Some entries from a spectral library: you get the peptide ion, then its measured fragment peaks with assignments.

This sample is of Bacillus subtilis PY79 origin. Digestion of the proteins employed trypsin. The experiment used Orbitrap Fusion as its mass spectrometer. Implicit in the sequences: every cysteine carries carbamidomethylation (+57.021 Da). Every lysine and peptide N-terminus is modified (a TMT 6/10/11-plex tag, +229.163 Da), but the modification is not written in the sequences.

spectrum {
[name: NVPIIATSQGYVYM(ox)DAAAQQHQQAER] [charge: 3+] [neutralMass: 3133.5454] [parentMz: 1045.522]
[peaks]
110.07:7 = imm H
136.08:25 = imm Y
175.12:13 = y1
183.15:4 = int. PI-CO
211.14:6 = int. PI
216.10:4 = int. SQ
230.17:32 = intact tag
235.14:5
248.18:5
249.10:4
259.27:64
266.13:4 = int. QH
268.17:4
270.67:6
273.12:6 = int. SQG
344.21:41 = b1
375.20:7 = y3
376.28:7
383.76:14
415.29:23 = a2
419.27:13
426.13:8 = int. YM(ox)D
442.28:4
443.28:70 = b2
495.30:6
503.26:13 = y4
504.31:8
529.32:10
540.34:8 = b3
596.85:6
614.29:6 = y5-NH3
616.32:5
625.42:15 = a4
631.32:14 = y5
652.42:5
653.42:100 = b4
658.36:5
682.35:5
738.51:10 = a5
766.50:58 = b5
768.38:43 = y6
837.54:45 = b6
896.43:15 = y7
904.45:8
914.44:5
920.58:5 = b7-H2O
932.44:6
938.59:24 = b7
946.53:6
1007.47:5 = y8-NH3
1007.61:7 = b8-H2O
1024.49:15 = y8
1025.62:9 = b8
1095.53:24 = y9
1149.54:4 = y10-NH3
1153.68:4 = b9
1166.57:20 = y10
1210.70:46 = b10
1220.58:4 = y11-NH3
1237.61:26 = y11
1352.63:11 = y12
1373.77:6 = b11
1435.66:14 = y13-CH4SO
1598.73:22 = y14-CH4SO
}
Confidence: 99%

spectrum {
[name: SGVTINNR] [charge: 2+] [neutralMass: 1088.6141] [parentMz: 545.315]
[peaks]
110.07:6
112.09:3 = imm R-NH3
158.09:5 = y1-NH3
175.12:22 = y1
176.16:5
178.23:5
188.16:5
230.17:33 = intact tag
248.18:10
255.11:3
257.27:57
259.26:83
261.27:57
272.14:7 = y2-NH3
273.21:2
289.16:3 = y2
289.21:4 = a1
301.24:2
317.20:6 = b1
352.13:3
369.15:4
374.22:7 = b2
376.28:4
386.18:7 = y3-NH3
403.21:3 = y3
445.30:10 = a3
473.29:22 = b3
473.33:5
481.26:2
481.30:2
483.31:2
513.34:12
513.84:51
516.29:3 = y4
523.30:5
523.83:3
528.29:2
530.31:6
536.80:6 = precursor-NH3++
538.33:3
554.35:3
556.33:9 = b4-H2O
574.34:42 = b4
617.34:8 = y5
659.43:7 = a5
669.42:5 = b5-H2O
687.43:17 = b5
704.45:2
716.41:2 = y6
773.43:14 = y7
797.51:3
801.47:16 = b6
860.46:19
867.55:3
868.55:29
887.47:4
896.46:3
897.45:2
913.49:4
914.48:29
916.49:5
931.50:100
960.49:2
1071.60:17
}
Confidence: 99%

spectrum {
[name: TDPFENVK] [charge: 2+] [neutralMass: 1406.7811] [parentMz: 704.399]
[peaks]
120.08:1 = imm F
176.16:6
188.16:4
217.13:2 = int. PF-CO
230.17:28 = intact tag
245.13:2 = int. PF
259.27:100
287.19:2
303.22:5 = a1
315.26:1
331.22:8 = b1
348.25:1
349.23:1
374.17:3 = int. PFE
374.26:7
376.28:18 = y1
402.22:2
428.24:3 = b2-H2O
446.25:59 = b2
447.31:2
475.35:7 = y2
488.22:4 = int. PFEN
543.30:2 = b3
546.38:1
559.29:2
572.36:2 = y3-NH3
587.28:3 = int. PFENV
589.39:12 = y3
662.37:4 = a4
682.39:1
690.37:4 = b4
700.42:1 = y4-H2O
718.43:8 = y4
733.39:1
791.42:5 = a5
804.42:6
819.41:9 = b5
863.51:1
865.50:4 = y5
888.43:1
905.46:2 = a6
933.45:12 = b6
944.54:1 = y6-H2O
945.53:3 = y6-NH3
962.55:46 = y6
1004.53:3 = a7
1032.52:3 = b7
1050.53:2
1077.58:4 = y7
1178.63:3
1214.63:1
1231.66:1
1232.65:7
1249.66:24
1389.78:4
}
Confidence: 99%

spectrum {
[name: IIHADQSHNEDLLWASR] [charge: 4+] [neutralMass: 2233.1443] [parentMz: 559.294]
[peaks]
110.07:38 = imm H
136.08:2
159.09:15 = imm W
170.06:2
175.12:10 = y1
178.23:3
197.10:2 = int. SH-CO
225.10:2 = int. SH
230.17:10 = intact tag
244.09:3 = int. DQ
245.12:6 = y2-NH3
252.11:2 = int. HN
258.12:2 = int. WA
259.12:3
259.27:12
262.15:5 = y2
315.18:4 = y3-H2O
315.26:6 = a1
316.16:4 = y3-NH3
333.19:19 = y3
343.26:20 = b1
359.12:2 = int. NED
376.28:4
428.34:3 = a2
433.30:3
456.34:43 = b2
485.22:2
496.18:5 = int. HNED
502.24:11 = y4-NH3
519.27:54 = y4
565.40:6 = a3
583.21:2
593.40:33 = b3
632.35:26 = y5
653.27:2
664.44:8 = b4
694.25:3
711.27:3
736.36:2 = b11-H2O++
745.44:15 = y6
779.46:35 = b5
796.49:5
826.30:4
860.47:13 = y7
879.53:4 = a6
897.34:5
907.52:22 = b6
966.56:6 = a7
976.54:21 = b7-H2O
989.51:8 = y8
994.56:23 = b7
1085.61:7
1103.55:7 = y9
1103.62:39 = a8
1113.60:7 = b8-H2O
1131.62:18 = b8
1217.66:3 = a9
1245.66:36 = b9
1346.71:6 = a10
1357.68:6 = b10-NH3
1374.70:19 = b10
1472.71:32 = b11-NH3
1489.73:100 = b11
1602.81:6 = b12
}
Confidence: 99%